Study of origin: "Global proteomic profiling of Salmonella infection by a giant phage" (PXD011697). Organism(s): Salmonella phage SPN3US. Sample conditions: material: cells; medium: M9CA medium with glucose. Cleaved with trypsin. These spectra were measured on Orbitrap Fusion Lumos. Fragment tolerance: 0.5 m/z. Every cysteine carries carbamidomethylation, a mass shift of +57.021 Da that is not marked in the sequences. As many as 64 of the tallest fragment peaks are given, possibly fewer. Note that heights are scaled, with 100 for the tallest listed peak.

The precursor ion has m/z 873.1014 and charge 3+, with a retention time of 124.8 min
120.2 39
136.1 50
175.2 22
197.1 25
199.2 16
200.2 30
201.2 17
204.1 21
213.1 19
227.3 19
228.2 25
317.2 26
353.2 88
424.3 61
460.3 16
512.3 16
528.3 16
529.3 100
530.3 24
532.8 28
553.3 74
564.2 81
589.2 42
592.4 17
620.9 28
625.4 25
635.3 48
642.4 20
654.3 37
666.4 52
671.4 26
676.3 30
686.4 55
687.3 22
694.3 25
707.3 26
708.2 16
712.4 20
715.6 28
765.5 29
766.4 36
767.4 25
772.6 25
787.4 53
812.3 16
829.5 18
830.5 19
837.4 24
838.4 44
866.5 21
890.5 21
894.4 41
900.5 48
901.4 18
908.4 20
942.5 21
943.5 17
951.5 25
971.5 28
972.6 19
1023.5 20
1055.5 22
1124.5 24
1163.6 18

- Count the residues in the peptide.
  The peptide is 24 residues long.

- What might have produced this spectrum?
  {"[Gln->pyro-Glu]-QLQAEIVVSLVDSQTEGAMAPYER": "high"}

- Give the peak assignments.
  136.1  imm. Y
175.2  y1
197.1  a2
353.2  b3
424.3  b4
512.3  y9^2
553.3  b5
564.2  y4
635.3  y5
666.4  b6
765.5  b7
766.4  y6
837.4  y7
894.4  y8
951.5  b9
1023.5  y9
1124.5  y10
1163.6  b11

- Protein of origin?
  Uncharacterized protein (SPN3US_0022, G5DEB5), residues 289 to 312.

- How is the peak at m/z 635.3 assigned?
  m/z 635.3 is labelled y5, which refers to the last 5 residues (APYER), charge 1+.